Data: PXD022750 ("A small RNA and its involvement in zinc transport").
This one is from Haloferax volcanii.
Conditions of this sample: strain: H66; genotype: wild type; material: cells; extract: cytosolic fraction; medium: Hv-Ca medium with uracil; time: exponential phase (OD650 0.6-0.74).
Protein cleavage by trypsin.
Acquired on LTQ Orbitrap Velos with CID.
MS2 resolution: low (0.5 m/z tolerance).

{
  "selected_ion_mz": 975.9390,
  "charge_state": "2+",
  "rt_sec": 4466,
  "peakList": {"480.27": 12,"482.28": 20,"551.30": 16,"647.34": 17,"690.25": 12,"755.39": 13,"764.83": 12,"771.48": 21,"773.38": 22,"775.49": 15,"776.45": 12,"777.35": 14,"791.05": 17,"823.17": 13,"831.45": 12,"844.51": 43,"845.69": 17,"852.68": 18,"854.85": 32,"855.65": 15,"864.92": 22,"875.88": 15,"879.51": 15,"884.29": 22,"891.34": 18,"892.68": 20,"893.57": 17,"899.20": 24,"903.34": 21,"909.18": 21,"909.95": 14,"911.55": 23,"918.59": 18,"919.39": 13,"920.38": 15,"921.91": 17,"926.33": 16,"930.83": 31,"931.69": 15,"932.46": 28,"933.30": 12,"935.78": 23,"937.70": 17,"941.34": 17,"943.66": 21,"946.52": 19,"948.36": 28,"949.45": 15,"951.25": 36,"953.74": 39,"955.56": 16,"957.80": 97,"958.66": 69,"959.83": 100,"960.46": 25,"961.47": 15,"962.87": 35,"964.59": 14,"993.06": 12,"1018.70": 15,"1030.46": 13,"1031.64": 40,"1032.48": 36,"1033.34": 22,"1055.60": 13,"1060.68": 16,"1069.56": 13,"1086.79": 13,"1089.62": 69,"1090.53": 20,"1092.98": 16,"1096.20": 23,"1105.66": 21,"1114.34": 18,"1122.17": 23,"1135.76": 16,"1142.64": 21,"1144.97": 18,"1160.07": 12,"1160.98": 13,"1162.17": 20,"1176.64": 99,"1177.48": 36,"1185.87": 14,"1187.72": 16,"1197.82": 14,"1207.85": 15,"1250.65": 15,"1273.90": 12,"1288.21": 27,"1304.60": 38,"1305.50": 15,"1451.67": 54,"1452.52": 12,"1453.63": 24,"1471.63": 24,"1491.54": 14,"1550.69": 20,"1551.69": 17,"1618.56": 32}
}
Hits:
- EAAEVFQSGGGM(ox)GYAFWK (firm)
Chemical formula: C89H123N21O27S | Precursor error: +0.8 ppm | Bond coverage: 13 of 17 | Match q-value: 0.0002 | Precursor neutral mass: 1949.863 Da | Stretches of unproven order: A3-E4, G13-Y14, W17-K18
Annotation:
- 480.27: y(3)
- 482.28: b(5)-H2O
- 551.30: y(4)
- 647.34: b(6)
- 771.48: y(6)
- 775.49: b(7)
- 875.88: y(16)++
- 911.55: y(17)++
- 918.59: y(7)
- 1032.48: y(9)
- 1033.34: y(9) isotope
- 1089.62: y(10)
- 1090.53: y(10) isotope
- 1176.64: y(11)
- 1177.48: y(11) isotope
- 1304.60: y(12)
- 1305.50: y(12) isotope
- 1451.67: y(13)
- 1452.52: y(13) isotope
- 1453.63: b(15)-H2O
- 1471.63: b(15)
- 1550.69: y(14)
- 1551.69: y(14) isotope
- 1618.56: b(16)